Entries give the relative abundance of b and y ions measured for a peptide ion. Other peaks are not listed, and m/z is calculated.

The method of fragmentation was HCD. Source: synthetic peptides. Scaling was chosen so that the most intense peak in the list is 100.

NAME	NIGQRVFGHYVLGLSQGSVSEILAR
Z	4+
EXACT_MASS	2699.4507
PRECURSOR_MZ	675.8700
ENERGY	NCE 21
|m/z|Relative [%]|annotation|
|-----|-----|-----|
|175.119|8|y1|
|228.134|8|b2|
|246.156|7|y2|
|344.703|5|y6(2+)|
|359.240|18|y3|
|394.237|6|y7(2+)|
|472.324|17|y4|
|547.967|7|b15(3+)|
|601.367|18|y5|
|609.660|22|b17(3+)|
|636.336|12|b11(2+)|
|638.671|7|b18(3+)|
|688.399|100|y6|
|692.878|16|b12(2+)|
|721.389|37|b13(2+)|
|777.931|47|b14(2+)|
|781.413|11|b22(3+)|
|787.467|16|y7|
|821.447|24|b15(2+)|
|885.476|12|b16(2+)|
|913.987|21|b17(2+)|
|914.999|11|y17(2+)|
|931.521|21|y9|
|957.503|24|b18(2+)|
END

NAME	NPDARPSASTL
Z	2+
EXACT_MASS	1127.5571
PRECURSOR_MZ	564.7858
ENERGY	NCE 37
|m/z|Relative [%]|annotation|
|-----|-----|-----|
|132.102|90|y1|
|212.103|24|b2|
|233.150|79|y2|
|507.764|35|y10(2+)|
|554.268|21|b5|
|575.304|44|y6|
|731.405|28|y7|
|802.442|91|y8|
|896.422|11|b9|
|917.469|100|y9|
|997.470|14|b10|
END

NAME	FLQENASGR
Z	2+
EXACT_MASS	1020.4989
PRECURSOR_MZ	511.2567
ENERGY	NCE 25
|m/z|Relative [%]|annotation|
|-----|-----|-----|
|175.119|1|y1|
|232.140|6|y2|
|252.630|1|y5(2+)|
|261.160|37|b2|
|319.172|15|y3|
|381.180|43|y7(2+)|
|389.218|14|b3|
|390.210|10|y4|
|437.723|16|y8(2+)|
|504.252|25|y5|
|518.261|4|b4|
|632.304|2|b5|
|633.295|56|y6|
|703.341|2|b6|
|761.354|100|y7|
|790.373|1|b7|
|874.438|6|y8|
END

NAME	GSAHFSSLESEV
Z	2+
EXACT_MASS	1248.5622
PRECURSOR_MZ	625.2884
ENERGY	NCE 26
|m/z|Relative [%]|annotation|
|-----|-----|-----|
|118.086|16|y1|
|145.061|1|b2|
|216.098|2|b3|
|247.129|14|y2|
|334.161|25|y3|
|353.157|6|b4|
|394.190|6|b8(2+)|
|458.712|23|b9(2+)|
|463.203|11|y4|
|500.225|12|b5|
|502.228|22|b10(2+)|
|553.262|3|y10(2+)|
|566.749|21|b11(2+)|
|587.257|10|b6|
|674.289|8|b7|
|750.352|2|y7|
|787.373|56|b8|
|897.420|2|y8|
|916.416|100|b9|
|1003.448|52|b10|
|1132.491|44|b11|
END

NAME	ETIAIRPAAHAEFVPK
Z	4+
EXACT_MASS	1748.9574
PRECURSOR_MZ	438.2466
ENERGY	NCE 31
|m/z|Relative [%]|annotation|
|-----|-----|-----|
|147.113|12|y1|
|231.098|2|b2|
|244.166|77|y2|
|343.234|3|y3|
|408.228|10|y11(3+)|
|414.224|9|y7(2+)|
|415.219|1|b4|
|445.923|23|y12(3+)|
|449.743|1|y8(2+)|
|469.602|100|y13(3+)|
|490.302|3|y4|
|507.296|19|y14(3+)|
|530.799|1|b10(2+)|
|533.788|15|y10(2+)|
|540.979|1|y15(3+)|
|566.317|3|b11(2+)|
|611.838|1|y11(2+)|
|619.345|6|y5|
|630.838|2|b12(2+)|
|668.380|3|y12(2+)|
|690.382|25|y6|
|703.899|8|y13(2+)|
|760.441|1|y14(2+)|
|827.441|1|y7|
|898.478|1|y8|
|923.531|1|b9|
|1066.568|1|y10|
END

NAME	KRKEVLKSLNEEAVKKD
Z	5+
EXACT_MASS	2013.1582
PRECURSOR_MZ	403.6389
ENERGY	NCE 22
|m/z|Relative [%]|annotation|
|-----|-----|-----|
|134.045|19|y1|
|207.153|7|b3(2+)|
|245.155|14|y4(2+)|
|262.140|24|y2|
|271.674|12|b4(2+)|
|280.674|84|y5(2+)|
|294.868|8|b7(3+)|
|321.208|5|b5(2+)|
|323.878|5|b8(3+)|
|345.195|18|y6(2+)|
|349.189|8|y9(3+)|
|361.573|13|b9(3+)|
|377.750|18|b6(2+)|
|378.200|21|y10(3+)|
|390.235|60|y3|
|399.587|6|b10(3+)|
|409.716|20|y7(2+)|
|420.898|11|y11(3+)|
|441.798|44|b7(2+)|
|442.602|44|b11(3+)|
|458.593|17|y12(3+)|
|466.738|100|y8(2+)|
|485.314|9|b8(2+)|
|485.616|62|b12(3+)|
|489.303|25|y4|
|491.615|29|y13(3+)|
|509.295|24|b13(3+)|
|523.280|20|y9(2+)|
|534.630|8|y14(3+)|
|560.340|16|y5|
|566.796|26|y10(2+)|
|598.877|9|b10(2+)|
|630.843|7|y11(2+)|
|663.399|18|b11(2+)|
|727.920|9|b12(2+)|
|754.493|9|b6|
END

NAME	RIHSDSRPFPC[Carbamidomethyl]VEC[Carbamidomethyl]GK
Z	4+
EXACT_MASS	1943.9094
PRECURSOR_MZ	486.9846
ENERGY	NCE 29
|m/z|Relative [%]|annotation|
|-----|-----|-----|
|147.113|26|y1|
|204.129|38|b3(2+)|
|204.134|38|y2|
|247.645|7|b4(2+)|
|270.192|13|b2|
|296.642|6|y5(2+)|
|305.159|7|b5(2+)|
|364.165|28|y3|
|366.193|26|b9(3+)|
|398.544|9|b10(3+)|
|407.251|16|b3|
|425.183|18|y7(2+)|
|451.888|19|b11(3+)|
|493.208|39|y4|
|513.562|3|y13(3+)|
|548.786|100|b9(2+)|
|592.276|41|y5|
|597.312|4|b10(2+)|
|609.310|14|b5|
|668.810|26|y11(2+)|
|677.328|44|b11(2+)|
|726.324|14|y12(2+)|
|752.307|18|y6|
|769.840|29|y13(2+)|
|791.383|11|b13(2+)|
|849.359|12|y7|
END

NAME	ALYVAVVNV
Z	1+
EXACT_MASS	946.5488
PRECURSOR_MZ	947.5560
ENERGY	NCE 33
|m/z|Relative [%]|annotation|
|-----|-----|-----|
|185.128|21|b2|
|232.129|25|y2|
|331.198|12|y3|
|348.192|100|b3|
|447.260|70|b4|
|501.303|16|y5|
|518.297|85|b5|
|617.366|29|b6|
END

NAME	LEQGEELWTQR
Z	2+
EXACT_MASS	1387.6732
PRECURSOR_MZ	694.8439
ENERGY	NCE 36
|m/z|Relative [%]|annotation|
|-----|-----|-----|
|175.119|37|y1|
|243.134|75|b2|
|303.178|17|y2|
|371.193|11|b3|
|404.225|63|y3|
|428.214|3|b4|
|557.257|2|b5|
|590.305|89|y4|
|703.389|56|y5|
|832.431|50|y6|
|961.474|25|y7|
|1018.495|100|y8|
|1146.554|47|y9|
|1275.596|10|y10|
END

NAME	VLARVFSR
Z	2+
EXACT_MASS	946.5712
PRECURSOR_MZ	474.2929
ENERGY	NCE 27
|m/z|Relative [%]|annotation|
|-----|-----|-----|
|175.119|100|y1|
|213.160|70|b2|
|262.151|9|y2|
|284.197|9|b3|
|368.217|21|y6(2+)|
|409.219|18|y3|
|424.759|22|y7(2+)|
|440.298|23|b4|
|508.288|48|y4|
|686.435|26|b6|
|773.467|66|b7|
END

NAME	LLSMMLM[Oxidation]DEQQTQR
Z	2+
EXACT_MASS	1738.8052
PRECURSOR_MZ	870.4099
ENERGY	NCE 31
|m/z|Relative [%]|annotation|
|-----|-----|-----|
|175.119|31|y1|
|227.175|46|b2|
|303.178|21|y2|
|314.207|67|b3|
|404.225|45|y3|
|445.248|13|b4|
|526.227|7|y8(2+)|
|532.284|39|y4|
|576.288|21|b5|
|582.769|10|y9(2+)|
|648.290|11|y10(2+)|
|660.342|43|y5|
|713.810|11|y11(2+)|
|789.385|50|y6|
|904.412|97|y7|
|1051.447|100|y8|
|1164.531|93|y9|
|1295.572|55|y10|
|1426.612|8|y11|
|1513.644|28|y12|
END

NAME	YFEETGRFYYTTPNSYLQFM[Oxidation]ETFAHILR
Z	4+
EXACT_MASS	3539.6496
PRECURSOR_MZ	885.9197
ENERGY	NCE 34
|m/z|Relative [%]|annotation|
|-----|-----|-----|
|175.119|100|y1|
|288.203|63|y2|
|311.139|88|b2|
|401.287|61|y3|
|440.182|20|b3|
|538.346|71|y4|
|609.383|58|y5|
|640.826|21|y10(2+)|
|704.856|17|y11(2+)|
|756.452|69|y6|
|761.398|25|y12(2+)|
|857.499|76|y7|
|986.542|82|y8|
|991.993|53|y16(2+)|
|1047.464|22|b25(3+)|
|1133.577|39|y9|
|1193.526|37|b9|
|1280.646|57|y10|
|1356.589|25|b10|
|1408.704|30|y11|
|1521.788|23|y12|
END

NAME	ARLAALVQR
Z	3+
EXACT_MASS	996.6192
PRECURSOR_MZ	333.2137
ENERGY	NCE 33
|m/z|Relative [%]|annotation|
|-----|-----|-----|
|175.119|64|y1|
|201.627|3|y3(2+)|
|228.146|10|b2|
|303.178|72|y2|
|341.230|16|b3|
|402.246|93|y3|
|412.261|50|b8(2+)|
|412.267|50|b4|
|483.304|100|b5|
|515.330|20|y4|
|586.367|5|y5|
|596.388|26|b6|
END

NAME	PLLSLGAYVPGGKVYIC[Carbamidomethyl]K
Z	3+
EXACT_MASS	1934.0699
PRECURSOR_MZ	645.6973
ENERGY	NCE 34
|m/z|Relative [%]|annotation|
|-----|-----|-----|
|147.113|9|y1|
|211.144|63|b2|
|307.143|28|y2|
|324.228|19|b3|
|405.731|1|y6(2+)|
|411.260|14|b4|
|420.228|9|y3|
|434.241|2|y7(2+)|
|462.752|5|y8(2+)|
|511.279|80|y9(2+)|
|524.344|4|b5|
|560.813|6|y10(2+)|
|581.366|7|b6|
|583.291|21|y4|
|642.344|1|y11(2+)|
|652.403|25|b7|
|677.863|1|y12(2+)|
|682.359|12|y5|
|706.374|4|y13(2+)|
|762.916|2|y14(2+)|
|806.432|3|y15(2+)|
|810.454|2|y6|
|815.466|12|b8|
|862.974|2|y16(2+)|
|867.476|5|y7|
|914.535|2|b9|
|919.516|1|y17(2+)|
|924.497|14|y8|
|1021.550|100|y9|
|1120.618|8|y10|
|1283.682|4|y11|
|1354.719|1|y12|
|1411.740|3|y13|
END